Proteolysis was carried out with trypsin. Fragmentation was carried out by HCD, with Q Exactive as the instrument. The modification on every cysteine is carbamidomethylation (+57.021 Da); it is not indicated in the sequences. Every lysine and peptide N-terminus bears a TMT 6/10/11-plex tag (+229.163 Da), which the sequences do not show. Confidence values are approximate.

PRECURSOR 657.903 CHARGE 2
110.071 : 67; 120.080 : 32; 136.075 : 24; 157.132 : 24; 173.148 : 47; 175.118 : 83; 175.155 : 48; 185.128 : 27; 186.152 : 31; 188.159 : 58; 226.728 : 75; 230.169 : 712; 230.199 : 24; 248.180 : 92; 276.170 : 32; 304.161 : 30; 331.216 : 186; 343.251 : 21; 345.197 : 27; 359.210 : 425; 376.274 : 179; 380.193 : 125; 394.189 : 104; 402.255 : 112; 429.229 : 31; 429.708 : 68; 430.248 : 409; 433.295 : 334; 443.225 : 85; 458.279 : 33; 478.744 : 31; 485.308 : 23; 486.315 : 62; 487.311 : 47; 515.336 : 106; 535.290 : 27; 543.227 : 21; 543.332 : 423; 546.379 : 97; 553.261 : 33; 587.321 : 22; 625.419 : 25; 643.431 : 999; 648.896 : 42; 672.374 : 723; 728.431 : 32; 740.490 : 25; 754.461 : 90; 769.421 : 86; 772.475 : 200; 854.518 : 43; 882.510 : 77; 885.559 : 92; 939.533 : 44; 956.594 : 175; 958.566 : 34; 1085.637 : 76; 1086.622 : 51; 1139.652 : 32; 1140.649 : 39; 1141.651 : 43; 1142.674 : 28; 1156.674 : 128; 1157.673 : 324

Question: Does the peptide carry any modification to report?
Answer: The answer is no.

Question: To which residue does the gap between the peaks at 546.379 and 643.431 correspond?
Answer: The two peaks differ by 97.052; this matches proline (P), residue mass 97.053.

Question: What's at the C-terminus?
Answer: That is lysine (K).

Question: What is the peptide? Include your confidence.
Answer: EALEPLGK
Match confidence: 0.99

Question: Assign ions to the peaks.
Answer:
* 643.431 = y4
* 672.374 = b4
* 230.169 = cleaved tag
* 359.210 = b1
* 543.332 = b3
* 430.248 = b2
* 433.295 = y2
* 772.475 = y5
* 331.216 = a1
* 376.274 = y1
* 956.594 = y7
* 402.255 = a2
* 515.336 = a3
* 546.379 = y3
* 885.559 = y6
* 754.461 = y5-H2O
* 769.421 = b5
* 882.510 = b6
* 939.533 = b7
* 854.518 = a6
* 648.896 = precursor-H2O 2+
* 185.128 = AL internal
* 625.419 = y4-H2O
* 157.132 = AL-CO internal